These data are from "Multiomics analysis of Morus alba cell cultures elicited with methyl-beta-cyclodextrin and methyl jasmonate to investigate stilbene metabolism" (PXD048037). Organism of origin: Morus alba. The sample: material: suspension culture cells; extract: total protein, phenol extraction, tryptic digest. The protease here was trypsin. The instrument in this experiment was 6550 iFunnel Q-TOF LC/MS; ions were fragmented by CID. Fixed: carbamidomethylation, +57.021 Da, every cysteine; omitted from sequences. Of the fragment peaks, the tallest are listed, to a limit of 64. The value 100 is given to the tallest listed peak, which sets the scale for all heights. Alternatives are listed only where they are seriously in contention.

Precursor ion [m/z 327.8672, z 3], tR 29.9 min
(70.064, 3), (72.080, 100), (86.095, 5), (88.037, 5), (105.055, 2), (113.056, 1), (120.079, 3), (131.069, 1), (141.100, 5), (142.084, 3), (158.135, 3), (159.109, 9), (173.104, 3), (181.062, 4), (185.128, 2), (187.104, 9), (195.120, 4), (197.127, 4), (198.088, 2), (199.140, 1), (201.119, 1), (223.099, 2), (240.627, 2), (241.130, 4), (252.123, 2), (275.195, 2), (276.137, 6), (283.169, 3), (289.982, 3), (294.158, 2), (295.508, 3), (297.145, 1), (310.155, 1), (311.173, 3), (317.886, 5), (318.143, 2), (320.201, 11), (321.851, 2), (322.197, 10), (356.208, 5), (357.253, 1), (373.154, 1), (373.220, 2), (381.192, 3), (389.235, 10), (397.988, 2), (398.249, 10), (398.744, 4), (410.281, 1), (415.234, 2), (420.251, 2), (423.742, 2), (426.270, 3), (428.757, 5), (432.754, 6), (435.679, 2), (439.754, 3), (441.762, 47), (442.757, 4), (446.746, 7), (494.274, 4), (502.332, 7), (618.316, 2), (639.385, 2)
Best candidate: VSGVHTLLR [leaning, 75%]; anything else [doubtful, 25%]
Observed mass: 980.580 Da
Assignments:
ion	m/z
immonium V	72.080
y8^2	441.762
y5^2	320.201
y7^2	398.249
y7-H2O^2	389.235
b2	187.104
a2	159.109
y4	502.332
y8-H2O^2	432.754
immonium L/I	86.095
b5^2	240.627
y5	639.385